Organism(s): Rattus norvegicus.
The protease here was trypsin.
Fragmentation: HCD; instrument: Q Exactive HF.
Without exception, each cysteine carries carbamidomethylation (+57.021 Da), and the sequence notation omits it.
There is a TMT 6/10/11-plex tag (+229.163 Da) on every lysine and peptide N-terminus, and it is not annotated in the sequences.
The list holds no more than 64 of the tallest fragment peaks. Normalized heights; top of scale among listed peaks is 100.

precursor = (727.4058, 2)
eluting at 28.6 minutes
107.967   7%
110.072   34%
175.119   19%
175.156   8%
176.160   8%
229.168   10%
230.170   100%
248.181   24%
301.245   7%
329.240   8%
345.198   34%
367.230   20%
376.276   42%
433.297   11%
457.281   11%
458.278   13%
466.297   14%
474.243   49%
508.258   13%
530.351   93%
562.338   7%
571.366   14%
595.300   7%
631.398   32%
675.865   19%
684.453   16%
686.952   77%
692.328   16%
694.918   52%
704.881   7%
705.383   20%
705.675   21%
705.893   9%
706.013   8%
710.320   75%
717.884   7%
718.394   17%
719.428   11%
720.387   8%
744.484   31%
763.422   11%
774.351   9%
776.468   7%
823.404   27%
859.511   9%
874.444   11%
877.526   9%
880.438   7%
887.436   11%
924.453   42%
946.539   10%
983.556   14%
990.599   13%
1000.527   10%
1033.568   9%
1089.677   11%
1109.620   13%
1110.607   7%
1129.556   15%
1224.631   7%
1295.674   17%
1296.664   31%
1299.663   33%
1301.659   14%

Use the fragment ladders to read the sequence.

From precursor m/z 727.4058 and charge 2+, the neutral mass comes to 1452.797 Da.

The y series goes from the C-terminus, and its starting value is water plus a proton (19.018):
y1 376.276: +357.258 = K(+229.16)
y2 433.297: +57.021 = G
y3 530.351: +97.054 = P
y4 631.398: +101.047 = T
y5 744.484: +113.086 = L/I
y6 859.511: +115.027 = D
y7 946.539: +87.028 = S
From the final y ion to the whole peptide (MH+): 507.27 = maybe D + Y, or F + M, after taking off the terminal +229.16; order not shown

We read the b series from the N-terminus, starting from a proton (1.007):
b1 345.198: +344.191 = D with the terminal +229.16
b2 508.258: +163.060 = Y
b4 710.320: +202.062 = maybe A + M, or D + S; order not shown
b5 823.404: +113.084 = L/I
b6 924.453: +101.049 = T
MH+ minus water minus the last b ion: 511.34 = a gap that this step does not resolve

matched_peptide = DYSDITPGK; calculated_mass = 1452.787 Da. These steps cannot tell L from I.

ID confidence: 99%
Fragment matches: intact tag = 230.170; b1 = 345.198; y1 = 376.276; y2 = 433.297; b2 = 508.258; y3 = 530.351; y4 = 631.398; b4 = 710.320; precursor-H2O(2+) = 718.394; y5 = 744.484; b5 = 823.404; y6 = 859.511; b6 = 924.453; y7 = 946.539